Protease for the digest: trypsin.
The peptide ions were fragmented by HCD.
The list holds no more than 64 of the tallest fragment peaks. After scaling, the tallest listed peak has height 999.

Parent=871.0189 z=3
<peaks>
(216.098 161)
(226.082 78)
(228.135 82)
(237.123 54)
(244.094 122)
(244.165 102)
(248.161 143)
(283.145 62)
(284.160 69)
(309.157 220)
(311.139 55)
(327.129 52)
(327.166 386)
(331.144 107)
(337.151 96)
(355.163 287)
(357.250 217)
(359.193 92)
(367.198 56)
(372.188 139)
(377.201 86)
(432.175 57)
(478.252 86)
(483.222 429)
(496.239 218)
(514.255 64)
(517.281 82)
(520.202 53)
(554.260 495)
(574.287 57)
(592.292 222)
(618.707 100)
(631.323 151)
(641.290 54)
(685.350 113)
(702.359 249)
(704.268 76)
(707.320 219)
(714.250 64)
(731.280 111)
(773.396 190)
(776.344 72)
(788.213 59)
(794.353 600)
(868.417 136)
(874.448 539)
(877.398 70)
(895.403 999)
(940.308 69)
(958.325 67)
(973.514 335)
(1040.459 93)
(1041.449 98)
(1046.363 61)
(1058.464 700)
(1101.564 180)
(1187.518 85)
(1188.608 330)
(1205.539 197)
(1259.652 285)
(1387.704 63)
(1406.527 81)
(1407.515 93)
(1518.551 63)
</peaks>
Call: GLC(cam)GNNDDESTNEFYTSDNTETK (0.99)
Modifications: carbamidomethylation on C3 | Formula: C104H155N29O48S | Error: +1.9 ppm | Matched intensity: 39% | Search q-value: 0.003 | Observed mass: 2610.035 Da
Fragment assignments: [(248.161, "y2"), (331.144, "b3"), (359.193, "y3-18"), (377.201, "y3"), (432.175, "internal ESTN"), (478.252, "y4"), (574.287, "y5-18"), (592.292, "y5"), (707.320, "y6"), (714.250, "b7-17"), (731.280, "b7"), (776.344, "y7-18"), (794.353, "y7"), (877.398, "y8-18"), (895.403, "y8"), (958.325, "b9-17"), (1040.459, "y9-18"), (1041.449, "y9-17"), (1058.464, "y9"), (1187.518, "y10-18"), (1205.539, "y10"), (1406.527, "b13")]